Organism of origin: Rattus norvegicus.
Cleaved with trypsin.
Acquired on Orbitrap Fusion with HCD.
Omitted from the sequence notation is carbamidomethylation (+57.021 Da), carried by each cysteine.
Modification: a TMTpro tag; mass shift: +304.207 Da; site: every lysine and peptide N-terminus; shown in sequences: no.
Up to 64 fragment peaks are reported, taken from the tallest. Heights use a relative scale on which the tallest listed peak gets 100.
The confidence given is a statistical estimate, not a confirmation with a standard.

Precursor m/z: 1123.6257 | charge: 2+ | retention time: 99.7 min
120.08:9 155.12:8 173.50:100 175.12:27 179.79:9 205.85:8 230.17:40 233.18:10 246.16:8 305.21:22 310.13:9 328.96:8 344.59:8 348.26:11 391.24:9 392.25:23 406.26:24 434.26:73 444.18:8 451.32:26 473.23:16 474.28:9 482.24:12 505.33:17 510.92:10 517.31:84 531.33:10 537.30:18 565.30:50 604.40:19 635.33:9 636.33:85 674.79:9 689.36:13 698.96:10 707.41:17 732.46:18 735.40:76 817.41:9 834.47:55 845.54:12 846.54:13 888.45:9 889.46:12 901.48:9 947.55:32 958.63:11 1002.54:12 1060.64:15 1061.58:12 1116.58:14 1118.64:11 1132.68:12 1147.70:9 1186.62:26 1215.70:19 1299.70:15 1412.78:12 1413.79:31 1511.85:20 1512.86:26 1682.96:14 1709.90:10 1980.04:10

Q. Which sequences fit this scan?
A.
  EMAVVLLANLAQGDSLAAR | 0.99

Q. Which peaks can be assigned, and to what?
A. 175.12 -> y1 | 246.16 -> y2 | 517.31 -> y5 | 689.36 -> y7 | 817.41 -> y8 | 888.45 -> y9 | 1186.62 -> y12 | 1299.70 -> y13 | 1412.78 -> y14 | 1511.85 -> y15 | 434.26 -> b1 | 565.30 -> b2 | 636.33 -> b3 | 735.40 -> b4 | 834.47 -> b5 | 947.55 -> b6 | 1060.64 -> b7 | 406.26 -> a1 | 537.30 -> a2 | 707.41 -> a4 | 305.21 -> tag ion | 1512.86 -> y15 M+1

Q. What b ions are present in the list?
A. b1, b2, b3, b4, b5, b6 and b7.

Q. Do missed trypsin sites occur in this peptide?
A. No missed sites.